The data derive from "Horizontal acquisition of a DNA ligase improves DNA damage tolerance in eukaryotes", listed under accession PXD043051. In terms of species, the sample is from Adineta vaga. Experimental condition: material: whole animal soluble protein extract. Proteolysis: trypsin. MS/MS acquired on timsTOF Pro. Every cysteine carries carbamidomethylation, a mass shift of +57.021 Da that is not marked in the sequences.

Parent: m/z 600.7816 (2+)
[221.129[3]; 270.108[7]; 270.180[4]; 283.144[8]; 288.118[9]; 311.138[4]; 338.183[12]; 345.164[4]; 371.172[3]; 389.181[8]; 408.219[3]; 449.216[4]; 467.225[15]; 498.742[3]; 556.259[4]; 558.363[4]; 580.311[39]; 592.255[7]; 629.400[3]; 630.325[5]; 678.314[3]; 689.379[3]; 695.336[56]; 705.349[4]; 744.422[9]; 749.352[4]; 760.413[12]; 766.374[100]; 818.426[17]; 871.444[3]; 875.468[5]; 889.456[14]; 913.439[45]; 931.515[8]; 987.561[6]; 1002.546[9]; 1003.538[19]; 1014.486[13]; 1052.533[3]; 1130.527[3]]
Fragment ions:
y6: 766.374
y5: 695.336
y7: 913.439
y4: 580.311
y3: 467.225
y8: 1014.486
y2: 338.183
b3: 288.118
b3-H2O: 270.108
y3-H2O: 449.216
y9-H2O++: 556.259
y6-NH3: 749.352
y5-NH3: 678.314
y8-H2O++: 498.742
Peptide matches:
1. ADTFADLEYR (prob. 99%)
Modifications: none
Formula: C53H77N13O19
Precursor error: +2.3 ppm
Share of listed intensity explained: 65%
Bond coverage: 7 of 9
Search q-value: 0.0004
Observed mass: 1199.549 Da
Another precursor seems to contribute: VVAILLENDSK [z=2] - b3 270.180, y5 592.255, y7 818.426, y8 931.515, y9 1002.546